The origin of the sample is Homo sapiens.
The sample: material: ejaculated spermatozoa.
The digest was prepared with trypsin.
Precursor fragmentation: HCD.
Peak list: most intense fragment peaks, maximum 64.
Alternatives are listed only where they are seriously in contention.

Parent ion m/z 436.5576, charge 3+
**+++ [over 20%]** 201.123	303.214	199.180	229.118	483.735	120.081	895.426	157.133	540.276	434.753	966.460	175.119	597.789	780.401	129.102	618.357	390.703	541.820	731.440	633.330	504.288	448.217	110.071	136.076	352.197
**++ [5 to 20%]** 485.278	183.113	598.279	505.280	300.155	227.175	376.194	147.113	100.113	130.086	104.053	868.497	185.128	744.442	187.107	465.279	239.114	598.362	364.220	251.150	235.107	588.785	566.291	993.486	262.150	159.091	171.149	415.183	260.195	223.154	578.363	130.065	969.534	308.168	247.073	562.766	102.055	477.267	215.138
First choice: IDLADFEKNSR (prob. 99%)
Modifications: none
Chemical formula: C56H90N16O20
Calculated mass: 1306.6517 Da
Intensity explained: 50%
Cleavages seen: 10 of 10
From protein: Fibrinogen-like protein 1 (FGL1, Q08830)
Location: 174-184
Measured neutral mass: 1306.651 Da
Order taken from the database: none
Peak annotations:
175.119 → y_1+
262.150 → y_2+
376.194 → y_3+
504.288 → y_4+
633.330 → y_5+
780.401 → y_6+
390.703 → y_6++
895.426 → y_7+
448.217 → y_7++
966.460 → y_8+
483.735 → y_8++
540.276 → y_9++
597.789 → y_10++
229.118 → b_2+
588.785 → y_10-H2O++
201.123 → a_2+
157.133 → int. LA-CO
185.128 → int. LA
300.155 → int. DLA
415.183 → int. DLAD
102.055 → immonium E
120.081 → immonium F
Apparently also in the isolation window: IILTHLLSDKR [z=3] - b_2+ 227.175, y_2+ 303.214, b_5+ 578.363, y_5+ 618.357, y_6+ 731.440, y_7+ 868.497